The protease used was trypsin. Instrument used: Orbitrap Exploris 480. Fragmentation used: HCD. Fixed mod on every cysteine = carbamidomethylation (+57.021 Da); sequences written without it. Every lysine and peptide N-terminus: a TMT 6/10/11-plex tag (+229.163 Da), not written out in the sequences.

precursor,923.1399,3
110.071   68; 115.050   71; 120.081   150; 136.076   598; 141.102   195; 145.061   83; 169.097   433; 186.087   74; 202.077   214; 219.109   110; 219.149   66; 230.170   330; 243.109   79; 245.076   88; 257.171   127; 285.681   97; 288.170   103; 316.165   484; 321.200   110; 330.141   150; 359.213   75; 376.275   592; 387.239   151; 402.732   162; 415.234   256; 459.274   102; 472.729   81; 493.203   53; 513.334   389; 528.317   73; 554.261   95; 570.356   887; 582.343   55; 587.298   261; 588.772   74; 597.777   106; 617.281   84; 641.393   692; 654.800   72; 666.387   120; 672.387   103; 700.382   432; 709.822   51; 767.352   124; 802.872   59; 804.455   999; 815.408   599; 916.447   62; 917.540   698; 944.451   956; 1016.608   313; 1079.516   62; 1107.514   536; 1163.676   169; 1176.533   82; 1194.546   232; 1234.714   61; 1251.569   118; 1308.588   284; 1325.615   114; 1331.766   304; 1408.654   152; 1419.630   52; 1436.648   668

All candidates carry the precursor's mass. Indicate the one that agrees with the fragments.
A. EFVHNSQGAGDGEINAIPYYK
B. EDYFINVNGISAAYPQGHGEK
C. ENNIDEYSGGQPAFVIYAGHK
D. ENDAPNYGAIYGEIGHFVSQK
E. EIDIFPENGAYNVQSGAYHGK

C. Number of matched b and y ions: 2 for A, 2 for B, 27 for C, 2 for D and 6 for E.

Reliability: 99%
Peak labels: 110.071 (H immonium), 115.050 (internal GG), 120.081 (F immonium), 136.076 (Y immonium), 141.102 (internal PA-CO), 145.061 (internal SG), 169.097 (internal PA), 186.087 (internal GQ), 230.170 (tag ion), 243.109 (internal GGQ), 245.076 (internal DE), 257.171 (y(2)++), 285.681 (y(3)++), 316.165 (internal PAF), 321.200 (y(4)++), 330.141 (internal SGGQ), 359.213 (b(1)), 376.275 (y(1)), 402.732 (y(5)++), 415.234 (internal PAFV), 459.274 (y(6)++), 513.334 (y(2)), 528.317 (internal PAFVI), 570.356 (y(3)), 582.343 (y(8)++), 587.298 (b(3)), 641.393 (y(4)), 666.387 (y(10)++), 672.387 (a(4)), 700.382 (b(4)), 804.455 (y(5)), 815.408 (b(5)), 917.540 (y(6)), 944.451 (b(6)), 1016.608 (y(7)), 1079.516 (a(7)), 1107.514 (b(7)), 1163.676 (y(8)), 1176.533 (b(8)-H2O), 1194.546 (b(8)), 1234.714 (y(9)), 1251.569 (b(9)), 1308.588 (b(10)), 1331.766 (y(10)), 1408.654 (a(11)), 1419.630 (b(11)-NH3), 1436.648 (b(11))